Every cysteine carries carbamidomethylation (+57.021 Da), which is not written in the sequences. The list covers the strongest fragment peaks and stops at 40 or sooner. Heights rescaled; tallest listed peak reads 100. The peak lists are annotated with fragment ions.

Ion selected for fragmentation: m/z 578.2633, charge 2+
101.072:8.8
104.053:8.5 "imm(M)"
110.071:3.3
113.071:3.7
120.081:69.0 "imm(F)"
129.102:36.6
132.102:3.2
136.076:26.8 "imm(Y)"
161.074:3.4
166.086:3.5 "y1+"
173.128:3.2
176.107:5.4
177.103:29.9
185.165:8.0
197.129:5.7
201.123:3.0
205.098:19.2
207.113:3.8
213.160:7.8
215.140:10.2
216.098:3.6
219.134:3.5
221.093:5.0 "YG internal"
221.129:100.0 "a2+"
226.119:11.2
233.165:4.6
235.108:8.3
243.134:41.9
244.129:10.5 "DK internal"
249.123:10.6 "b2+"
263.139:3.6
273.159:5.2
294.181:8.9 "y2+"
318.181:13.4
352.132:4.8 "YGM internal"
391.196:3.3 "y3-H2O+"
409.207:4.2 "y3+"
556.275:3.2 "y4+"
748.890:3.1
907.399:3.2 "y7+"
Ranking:
1. TFYGMFDKF	75%
Neutral mass: 1154.512 Da

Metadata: Biological source: Macrostomum lignano. Sample conditions: strain: DV1. The protease used was trypsin. The instrument in this experiment was Q Exactive; ions were fragmented by HCD.